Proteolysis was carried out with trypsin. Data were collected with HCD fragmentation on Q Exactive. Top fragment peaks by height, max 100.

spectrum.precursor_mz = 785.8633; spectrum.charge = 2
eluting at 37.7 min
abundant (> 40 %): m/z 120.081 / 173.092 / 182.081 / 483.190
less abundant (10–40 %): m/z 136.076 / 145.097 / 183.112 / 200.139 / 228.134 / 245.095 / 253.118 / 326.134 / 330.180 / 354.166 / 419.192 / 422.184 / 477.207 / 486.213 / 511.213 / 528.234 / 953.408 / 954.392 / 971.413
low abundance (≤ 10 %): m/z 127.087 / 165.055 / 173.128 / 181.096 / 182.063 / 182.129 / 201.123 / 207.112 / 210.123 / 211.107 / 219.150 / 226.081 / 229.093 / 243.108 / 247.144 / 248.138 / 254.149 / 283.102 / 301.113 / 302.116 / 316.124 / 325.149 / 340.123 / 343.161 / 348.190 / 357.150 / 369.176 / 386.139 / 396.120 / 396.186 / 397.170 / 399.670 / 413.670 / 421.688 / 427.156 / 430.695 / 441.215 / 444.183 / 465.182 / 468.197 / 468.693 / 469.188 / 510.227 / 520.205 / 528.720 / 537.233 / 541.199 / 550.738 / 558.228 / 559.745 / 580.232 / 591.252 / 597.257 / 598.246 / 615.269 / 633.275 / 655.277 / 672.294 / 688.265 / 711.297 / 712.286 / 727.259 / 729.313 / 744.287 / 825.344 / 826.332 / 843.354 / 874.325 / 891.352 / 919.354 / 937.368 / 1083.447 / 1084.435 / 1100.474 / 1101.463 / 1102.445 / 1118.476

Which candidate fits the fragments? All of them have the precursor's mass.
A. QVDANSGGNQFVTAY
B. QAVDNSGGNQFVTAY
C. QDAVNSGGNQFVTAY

QVDANSGGNQFVTAY, choice A.

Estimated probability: 0.99
What each peak is: 120.081 is imm. F; 173.092 is TA internal; 182.081 is y1; 145.097 is TA-CO internal; 253.118 is y2; 183.112 is VT-H2O internal; 954.392 is b10-NH3; 200.139 is a2; 330.180 is FVT-H2O internal; 136.076 is imm. Y; 971.413 is b10; 326.134 is b3-NH3; 953.408 is b10-H2O; 228.134 is b2; 354.166 is y3; 528.234 is b5; 511.213 is b5-NH3; 1101.463 is b11-NH3; 598.246 is b6-NH3; 211.107 is b2-NH3; 219.150 is FV-CO internal; 397.170 is b4-NH3; 243.108 is NQ internal; 201.123 is VT internal; 1118.476 is b11; 729.313 is b8; 301.113 is DAN internal; 826.332 is b9-NH3; 510.227 is b5-H2O; 348.190 is FVT internal; 1100.474 is b11-H2O; 712.286 is b8-NH3; 173.128 is VT-CO internal; 843.354 is b9; 597.257 is b6-H2O; 325.149 is b3-H2O; 343.161 is b3; 672.294 is b7; 615.269 is b6; 357.150 is GGNQ internal; 316.124 is NSGG internal; 396.186 is b4-H2O; 247.144 is FV internal; 825.344 is b9-H2O; 711.297 is b8-H2O; 229.093 is GGN internal; 210.123 is b2-H2O